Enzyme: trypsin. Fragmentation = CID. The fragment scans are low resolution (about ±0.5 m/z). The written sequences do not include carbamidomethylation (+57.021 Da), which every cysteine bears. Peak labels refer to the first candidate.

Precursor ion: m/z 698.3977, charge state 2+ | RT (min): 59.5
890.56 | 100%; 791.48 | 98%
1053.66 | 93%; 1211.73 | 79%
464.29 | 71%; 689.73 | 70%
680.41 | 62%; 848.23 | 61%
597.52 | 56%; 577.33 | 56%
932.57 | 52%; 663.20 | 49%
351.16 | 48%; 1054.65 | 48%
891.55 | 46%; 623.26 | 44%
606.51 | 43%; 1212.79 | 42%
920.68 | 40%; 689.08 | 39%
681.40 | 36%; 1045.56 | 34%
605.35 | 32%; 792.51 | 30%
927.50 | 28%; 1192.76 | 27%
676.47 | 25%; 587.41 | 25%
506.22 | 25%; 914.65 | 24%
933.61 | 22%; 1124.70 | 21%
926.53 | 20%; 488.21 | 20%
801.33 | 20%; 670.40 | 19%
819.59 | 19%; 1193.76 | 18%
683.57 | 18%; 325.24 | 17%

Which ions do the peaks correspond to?
- y3 +FGK, 351.16
- y4 +L, 464.29
- y5 +L, 577.33
- y6 +V, 676.47
- y7 +D, 791.48
- y8 +V, 890.56
- y9 +Y, 1053.66
- y10 +A, 1124.70
- y11 +S, 1211.73
- y11^2, 606.51
- y12^2 +L, 663.20
- b5, 506.22
- b6 +V, 605.35
- b8 +DV, 819.59
- b9 +L, 932.57
- b10 +L, 1045.56
- b11 +F, 1192.76
- b4-H2O, 325.24
- b5-H2O, 488.21
- b6-H2O, 587.41
- b9-H2O, 914.65
- precursor-H2O^2, 689.73
- y7+i, 792.51
- y8+i, 891.55
- b9+i, 933.61
- y9+i, 1054.65
- b11+i, 1193.76
- y11+i, 1212.79

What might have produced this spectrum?
ALSAYVDVLLFGK (almost certain)

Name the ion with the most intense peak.
That peak, m/z 890.56, is y8: the last 8 residues (VDVLLFGK), charge 1+.